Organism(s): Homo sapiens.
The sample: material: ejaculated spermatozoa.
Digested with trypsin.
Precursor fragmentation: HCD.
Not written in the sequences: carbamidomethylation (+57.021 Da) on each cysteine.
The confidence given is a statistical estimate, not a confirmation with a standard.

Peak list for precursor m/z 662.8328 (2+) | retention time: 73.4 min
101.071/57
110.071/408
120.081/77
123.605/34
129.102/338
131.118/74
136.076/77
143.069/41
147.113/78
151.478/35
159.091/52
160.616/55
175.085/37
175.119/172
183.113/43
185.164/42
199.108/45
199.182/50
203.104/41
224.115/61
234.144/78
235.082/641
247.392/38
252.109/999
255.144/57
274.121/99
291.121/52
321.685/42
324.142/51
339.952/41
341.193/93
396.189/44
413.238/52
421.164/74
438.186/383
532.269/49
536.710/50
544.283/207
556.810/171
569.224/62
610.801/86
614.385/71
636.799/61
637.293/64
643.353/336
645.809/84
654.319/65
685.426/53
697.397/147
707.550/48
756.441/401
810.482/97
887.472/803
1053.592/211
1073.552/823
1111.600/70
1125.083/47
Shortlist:
#1 NHWMLVTGNPR - 0.99
Mods: none
Formula: C58H89N19O15S
Bond coverage: 6 of 10
From protein: Cilia- and flagella-associated protein 161 (CFAP161, Q6P656)
Protein positions: 262-272
Taxon: Homo sapiens
Order not fixed by the main ion series: N1-H2, T7-P10
Ions assigned: 252.109 -> b2, 1073.552 -> y9, 887.472 -> y8, 235.082 -> b2-NH3, 110.071 -> immonium H, 756.441 -> y7, 438.186 -> b3, 643.353 -> y6, 544.283 -> y5, 175.119 -> y1, 421.164 -> b3-NH3, 654.319 -> parent-NH3++, 569.224 -> b4, 224.115 -> a2, 255.144 -> y2-NH3, 159.091 -> immonium W